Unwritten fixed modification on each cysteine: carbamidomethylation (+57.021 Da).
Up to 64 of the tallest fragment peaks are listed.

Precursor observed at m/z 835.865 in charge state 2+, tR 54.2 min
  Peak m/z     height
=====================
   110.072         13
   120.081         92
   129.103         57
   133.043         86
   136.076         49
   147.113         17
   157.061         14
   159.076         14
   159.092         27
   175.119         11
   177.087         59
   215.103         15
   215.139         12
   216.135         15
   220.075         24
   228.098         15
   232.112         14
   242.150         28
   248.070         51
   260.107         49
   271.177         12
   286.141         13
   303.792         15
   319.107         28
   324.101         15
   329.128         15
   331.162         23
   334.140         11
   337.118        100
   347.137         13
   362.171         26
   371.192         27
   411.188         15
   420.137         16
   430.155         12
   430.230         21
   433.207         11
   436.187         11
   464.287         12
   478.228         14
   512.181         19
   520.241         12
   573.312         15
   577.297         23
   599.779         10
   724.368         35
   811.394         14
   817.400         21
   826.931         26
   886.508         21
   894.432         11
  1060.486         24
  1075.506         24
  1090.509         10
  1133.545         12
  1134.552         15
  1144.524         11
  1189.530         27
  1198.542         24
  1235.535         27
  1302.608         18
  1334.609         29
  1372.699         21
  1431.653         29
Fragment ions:
- y2, 177.087
- y3, 337.118
- y4, 436.187
- b2, 216.135
- b3, 331.162
- b4, 430.230
- b5, 577.297
- b6, 724.368
- b7, 811.394
- b9, 1075.506
- b10, 1235.535
- b11, 1334.609
- y2-H2O, 159.076
- y3-H2O, 319.107
- b8-H2O, 894.432
- int. VCS-H2O, 329.128
- int. VCS, 347.137
- int. DVF, 362.171
- int. CVC, 420.137
- int. STYC, 512.181
- immonium F, 120.081
- immonium C(cam), 133.043
- immonium Y, 136.076
Proposed peptides:
* SKDVFFSTYCVCSA, probability 0.99
Modifications: only the fixed ones | Matched intensity: 48% | Backbone bonds with an ion: 10 of 13

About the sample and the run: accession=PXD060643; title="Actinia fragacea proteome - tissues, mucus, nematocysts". Sample origin: Actinia fragacea. Digestion protease: trypsin. Data were collected with HCD fragmentation on Q Exactive HF.